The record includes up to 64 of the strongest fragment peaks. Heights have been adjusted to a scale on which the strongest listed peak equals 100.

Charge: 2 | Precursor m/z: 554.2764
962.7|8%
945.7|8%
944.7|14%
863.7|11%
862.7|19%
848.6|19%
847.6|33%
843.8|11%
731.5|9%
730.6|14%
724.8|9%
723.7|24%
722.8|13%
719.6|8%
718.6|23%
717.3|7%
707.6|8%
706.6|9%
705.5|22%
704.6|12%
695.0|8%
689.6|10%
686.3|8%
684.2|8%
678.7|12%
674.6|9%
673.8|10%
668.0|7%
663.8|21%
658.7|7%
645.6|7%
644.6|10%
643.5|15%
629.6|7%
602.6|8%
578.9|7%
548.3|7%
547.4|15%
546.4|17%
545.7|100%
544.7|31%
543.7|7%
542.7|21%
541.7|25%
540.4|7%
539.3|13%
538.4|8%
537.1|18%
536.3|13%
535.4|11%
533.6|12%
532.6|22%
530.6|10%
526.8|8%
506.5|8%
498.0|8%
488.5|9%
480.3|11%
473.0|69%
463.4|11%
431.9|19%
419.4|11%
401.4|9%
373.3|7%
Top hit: YPEWLSANK
P(correct): 95%
Mods: none
Bond coverage: 5 of 8
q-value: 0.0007
Stretches of unproven order: S6-K9
Ion assignments: 545.7 parent-H2O^2, 473.0 y8^2, 847.6 y7, 718.6 y6, 532.6 y5, 848.6 y7 13C, 944.7 y8, 419.4 y4, 689.6 b5, 401.4 y4-H2O, 719.6 y6 13C, 945.7 y8 13C

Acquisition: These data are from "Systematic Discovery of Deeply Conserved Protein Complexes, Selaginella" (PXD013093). Taxonomy: Selaginella moellendorffii. Conditions of this sample: run type: fraction series; material: green tissue; extract: native protein extract, size exclusion chromatography; fraction: SEC fraction 23. Enzyme: trypsin. Tandem mass spectra were obtained on Orbitrap Fusion Lumos. Fragment masses are of low resolution, good to about 0.5 m/z.